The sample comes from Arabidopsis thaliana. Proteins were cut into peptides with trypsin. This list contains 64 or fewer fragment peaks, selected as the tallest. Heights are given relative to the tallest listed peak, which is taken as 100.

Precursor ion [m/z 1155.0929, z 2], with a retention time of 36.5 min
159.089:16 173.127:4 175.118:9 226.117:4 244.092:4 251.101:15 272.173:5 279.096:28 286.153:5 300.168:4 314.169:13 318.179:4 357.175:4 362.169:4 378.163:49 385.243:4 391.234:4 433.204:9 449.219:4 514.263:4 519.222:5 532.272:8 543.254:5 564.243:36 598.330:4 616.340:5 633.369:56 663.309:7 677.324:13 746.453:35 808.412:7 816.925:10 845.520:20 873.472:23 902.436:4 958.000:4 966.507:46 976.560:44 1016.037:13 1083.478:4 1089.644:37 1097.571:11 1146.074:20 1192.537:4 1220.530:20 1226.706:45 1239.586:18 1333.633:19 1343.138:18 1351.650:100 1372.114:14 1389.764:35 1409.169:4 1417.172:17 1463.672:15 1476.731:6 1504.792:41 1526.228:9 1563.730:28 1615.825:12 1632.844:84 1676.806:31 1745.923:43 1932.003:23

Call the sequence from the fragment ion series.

At charge 2+, a precursor m/z of 1155.0929 gives a neutral mass of 2308.171 Da.

The y ladder begins at 19.018 (water plus a proton) and is read from the C-terminus:
y1 175.118: +156.100 = R
y 633.369: +458.251 = an open gap
y 746.453: +113.084 = L/I
y 845.520: +99.067 = V
y 976.560: +131.040 = M
y 1089.644: +113.084 = L/I
y 1226.706: +137.062 = H
y 1389.764: +163.058 = Y
y 1504.792: +115.028 = D
y 1632.844: +128.052 = Q
y 1745.923: +113.079 = L/I
y 1932.003: +186.080 = W
How far from the last y ion to MH+? 377.18 = an open gap

b ions: N-terminus first, starting mass one proton (1.007):
b2 279.096: +278.089 = a gap (could be D + Y, or M + M(+15.99), in either order)
b3 378.163: +99.067 = V
b4 564.243: +186.080 = W
b5 677.324: +113.081 = L/I
b 1083.478: +406.154 = an open gap
b 1220.530: +137.052 = H
b 1563.730: +343.200 = an open gap
b 1676.806: +113.076 = L/I

These singly charged ions give only part of the sequence: <gap 278.089>VWLQDYHLMVL<gap 458.251>R. Leu and Ile weigh the same, so both are written L.

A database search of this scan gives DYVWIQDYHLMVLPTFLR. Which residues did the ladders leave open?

The gap of 278.089 is DY, calculated 278.090.
The gap of 458.251 is PTFL, calculated 458.253.
The peptide's calculated mass is 2308.171 Da.

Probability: 99%
Fragment assignments: [(159.089, "imm W"), (175.118, "y1"), (244.092, "internal QD"), (251.101, "a2"), (272.173, "internal WI-CO"), (279.096, "b2"), (286.153, "internal VW"), (300.168, "internal WI"), (357.175, "internal IQD"), (378.163, "b3"), (449.219, "internal YVW"), (543.254, "internal WIQD"), (564.243, "b4"), (616.340, "y5-NH3"), (633.369, "y5"), (677.324, "b5"), (746.453, "y6"), (808.412, "y13-NH3^2+"), (816.925, "y13^2+"), (845.520, "y7"), (873.472, "y14^2+"), (958.000, "y15-NH3^2+"), (966.507, "y15^2+"), (976.560, "y8"), (1016.037, "y16^2+"), (1083.478, "b8"), (1089.644, "y9"), (1097.571, "y17^2+"), (1146.074, "prec-H2O^2+"), (1192.537, "a9"), (1220.530, "b9"), (1226.706, "y10"), (1389.764, "y11"), (1504.792, "y12"), (1563.730, "b12"), (1615.825, "y13-NH3"), (1632.844, "y13"), (1676.806, "b13"), (1745.923, "y14"), (1932.003, "y15")]